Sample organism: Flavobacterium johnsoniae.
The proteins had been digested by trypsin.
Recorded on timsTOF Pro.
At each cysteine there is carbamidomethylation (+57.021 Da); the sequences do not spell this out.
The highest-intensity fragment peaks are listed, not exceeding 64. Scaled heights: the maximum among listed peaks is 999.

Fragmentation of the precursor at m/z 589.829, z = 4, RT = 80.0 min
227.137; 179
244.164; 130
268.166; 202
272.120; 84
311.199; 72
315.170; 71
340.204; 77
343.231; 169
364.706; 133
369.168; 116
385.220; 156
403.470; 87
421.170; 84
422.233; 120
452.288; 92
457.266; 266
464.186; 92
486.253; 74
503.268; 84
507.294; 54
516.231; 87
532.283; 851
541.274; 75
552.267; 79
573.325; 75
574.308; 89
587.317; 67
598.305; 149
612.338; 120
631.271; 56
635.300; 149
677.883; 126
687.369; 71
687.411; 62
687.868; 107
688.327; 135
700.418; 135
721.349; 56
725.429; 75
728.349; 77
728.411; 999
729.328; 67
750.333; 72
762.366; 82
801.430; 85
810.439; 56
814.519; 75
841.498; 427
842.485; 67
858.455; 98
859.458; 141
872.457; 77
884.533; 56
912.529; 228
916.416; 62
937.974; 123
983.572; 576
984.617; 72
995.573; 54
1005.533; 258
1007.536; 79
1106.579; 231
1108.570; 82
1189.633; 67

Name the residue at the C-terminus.
Lysine (K)

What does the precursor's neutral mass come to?
Applying (m/z − 1.00728) × 4 yields 2355.287 Da.

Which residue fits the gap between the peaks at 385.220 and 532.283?
A residue mass of 147.068, that of phenylalanine (F), matches the observed gap of 147.063.

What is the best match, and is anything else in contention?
{"RLDFPVLAAPAVTFGDITEVPK": "99%"}

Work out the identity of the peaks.
728.411,b6
532.283,b4
983.572,b9
841.498,b7
1005.533,y9
1106.579,y10
912.529,b8
268.166,internal PAV
227.137,y2-17
343.231,y3
385.220,b3
700.418,a6
364.706,b6^2+
244.164,y2
687.868,y13^2+ isotope
858.455,y8
452.288,internal PVLAA
801.430,y7
421.170,internal TFGD
503.268,y9^2+
1007.536,b19^2+
573.325,y5
315.170,b5^2+
687.369,y13^2+
884.533,a8